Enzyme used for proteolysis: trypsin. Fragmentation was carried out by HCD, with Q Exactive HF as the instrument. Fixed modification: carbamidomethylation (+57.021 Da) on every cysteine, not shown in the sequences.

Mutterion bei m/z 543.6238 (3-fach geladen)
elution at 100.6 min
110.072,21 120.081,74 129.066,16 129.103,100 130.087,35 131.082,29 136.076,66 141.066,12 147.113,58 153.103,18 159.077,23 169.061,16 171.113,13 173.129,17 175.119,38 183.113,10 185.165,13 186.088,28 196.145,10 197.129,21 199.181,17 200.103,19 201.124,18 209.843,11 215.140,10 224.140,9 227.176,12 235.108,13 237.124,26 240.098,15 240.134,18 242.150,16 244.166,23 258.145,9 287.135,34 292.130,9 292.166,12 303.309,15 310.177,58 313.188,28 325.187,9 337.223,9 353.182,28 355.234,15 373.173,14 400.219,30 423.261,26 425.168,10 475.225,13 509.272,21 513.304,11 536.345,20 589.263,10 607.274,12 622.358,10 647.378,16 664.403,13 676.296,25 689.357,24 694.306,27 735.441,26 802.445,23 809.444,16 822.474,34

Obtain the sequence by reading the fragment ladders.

From precursor m/z 543.6238 and charge 3+, the neutral mass comes to 1627.850 Da.

y series read C-terminus first; origin at water plus a proton (19.018):
y1 147.113: +128.095 = K
y2 310.177: +163.064 = Y
y3 423.261: +113.084 = L/I
y4 536.345: +113.084 = L/I
y5 664.403: +128.058 = Q
y6 735.441: +71.038 = A
y7 822.474: +87.033 = S
Whole peptide (MH+) minus the last y ion: 806.38 = an open gap

Stepping through the b ions from the N-terminus, beginning from a proton (1.007):
b2 258.145: +257.138 = a gap consistent with E + K, or R + T
b3 373.173: +115.028 = D
b5 607.274: +234.101 = a gap consistent with A + Y, or F + S, or H + P
b6 694.306: +87.032 = S

Given the precursor mass, the b ion at 694.306 and the y ion at 822.474 break bonds that are 113.08 apart: L/I

These singly charged ions give only part of the sequence: [257.138]D[234.101]SLSAQLLYK. I and L are not distinguished.

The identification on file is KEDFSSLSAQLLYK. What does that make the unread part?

257.138 Da is KE, whose residues add up to 257.138.
234.101 Da is FS, whose residues add up to 234.100.
Calculated mass 1627.846 Da; observed 1627.850 Da.

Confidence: near certain
Peak annotations: {"immonium F": 120.081, "y1-H2O": 129.103, "y1-NH3": 130.087, "immonium Y": 136.076, "y1": 147.113, "b2-H2O": 240.134, "b2": 258.145, "int(SAQ)": 287.135, "y2-H2O": 292.166, "y2": 310.177, "int(AQL)": 313.188, "int(QLL)": 355.234, "b3": 373.173, "int(LSAQ)": 400.219, "y3": 423.261, "y4": 536.345, "b5-H2O": 589.263, "b5": 607.274, "y5-NH3": 647.378, "y5": 664.403, "b6-H2O": 676.296, "b6": 694.306, "y6": 735.441, "y7": 822.474}